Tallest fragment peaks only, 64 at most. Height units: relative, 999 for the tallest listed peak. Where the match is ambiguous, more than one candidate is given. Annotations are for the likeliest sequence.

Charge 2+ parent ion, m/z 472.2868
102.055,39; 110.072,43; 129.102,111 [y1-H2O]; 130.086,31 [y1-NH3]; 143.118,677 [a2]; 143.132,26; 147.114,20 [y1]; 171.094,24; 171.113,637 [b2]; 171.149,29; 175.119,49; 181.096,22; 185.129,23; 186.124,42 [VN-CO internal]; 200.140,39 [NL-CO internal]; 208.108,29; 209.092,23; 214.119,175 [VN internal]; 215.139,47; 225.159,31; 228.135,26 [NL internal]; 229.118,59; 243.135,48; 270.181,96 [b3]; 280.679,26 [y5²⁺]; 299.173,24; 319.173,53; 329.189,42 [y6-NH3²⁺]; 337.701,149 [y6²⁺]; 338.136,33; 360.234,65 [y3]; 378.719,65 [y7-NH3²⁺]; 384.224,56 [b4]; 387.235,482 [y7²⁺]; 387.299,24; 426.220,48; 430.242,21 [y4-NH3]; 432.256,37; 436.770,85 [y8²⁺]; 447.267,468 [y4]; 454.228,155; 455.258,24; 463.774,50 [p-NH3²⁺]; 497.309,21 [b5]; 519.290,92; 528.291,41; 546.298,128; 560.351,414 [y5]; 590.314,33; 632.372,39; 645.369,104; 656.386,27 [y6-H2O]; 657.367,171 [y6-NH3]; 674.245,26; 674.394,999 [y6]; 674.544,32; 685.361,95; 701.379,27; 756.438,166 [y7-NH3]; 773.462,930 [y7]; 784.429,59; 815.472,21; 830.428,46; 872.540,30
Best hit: AVVNLSGRK
Probability: 99%
PTMs: none | Theoretical neutral mass: 942.5611 Da | Precursor error: -2.1 ppm | Cleavages seen: 7 of 8 | Order not shown by the fragments: G7-R8

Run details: Organism of origin: Akkermansia muciniphila ATCC BAA-835. Sample details: strain: MucT (ATCC BAA-835); material: cells; medium: basal medium; treatment: vehicle control; time: 21 h. Protease for the digest: trypsin. Instrument: Orbitrap Exploris 480; fragmentation: HCD.